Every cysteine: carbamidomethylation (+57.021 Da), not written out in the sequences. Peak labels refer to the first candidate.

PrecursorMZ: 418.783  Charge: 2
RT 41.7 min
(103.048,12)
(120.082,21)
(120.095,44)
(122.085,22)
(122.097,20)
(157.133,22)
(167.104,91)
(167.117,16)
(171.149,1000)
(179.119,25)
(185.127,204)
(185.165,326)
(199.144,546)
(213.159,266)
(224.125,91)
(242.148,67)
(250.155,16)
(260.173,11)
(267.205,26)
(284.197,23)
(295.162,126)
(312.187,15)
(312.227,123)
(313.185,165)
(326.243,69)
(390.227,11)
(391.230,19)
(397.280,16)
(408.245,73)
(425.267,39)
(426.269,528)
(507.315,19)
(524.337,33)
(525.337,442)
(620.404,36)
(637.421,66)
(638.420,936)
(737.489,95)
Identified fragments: 167.117 = y_1-18, 171.149 = a_2, 185.127 = y_1, 185.165 = VL-28 internal, 199.144 = b_2, 213.159 = VL internal, 242.148 = y_2, 284.197 = VLA internal, 312.227 = b_3, 313.185 = y_3, 326.243 = LVL internal, 397.280 = LVLA internal, 426.269 = y_4, 525.337 = y_5, 638.420 = y_6, 737.489 = y_7
ID: VVLVLAGR[+10.0083], probability 0.99
Mods: a heavy SILAC label on R8
Chemical formula: C32[13C]6H71N7[15N]4O9
Theoretical neutral mass: 835.5519 Da
Backbone bonds with an ion: 7 of 7
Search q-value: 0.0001
Source protein: Large ribosomal subunit protein eL27 (RPL27, P61353)
Location: 10-17
Precursor neutral mass: 835.551 Da
Order not shown by the fragments: none

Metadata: The sample under study is from Homo sapiens. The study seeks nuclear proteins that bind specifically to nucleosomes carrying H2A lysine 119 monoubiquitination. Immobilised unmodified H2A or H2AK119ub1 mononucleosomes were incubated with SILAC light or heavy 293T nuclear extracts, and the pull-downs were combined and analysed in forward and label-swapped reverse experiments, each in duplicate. The sample: strain: HEK293T; material: nuclear extract pull-down; extract: mononucleosome pull-down, in-gel digest; bait: H2AK119ub1 mononucleosome and unmodified H2A mononucleosome mixed. Proteolysis: trypsin. Data were collected with HCD fragmentation on Q Exactive.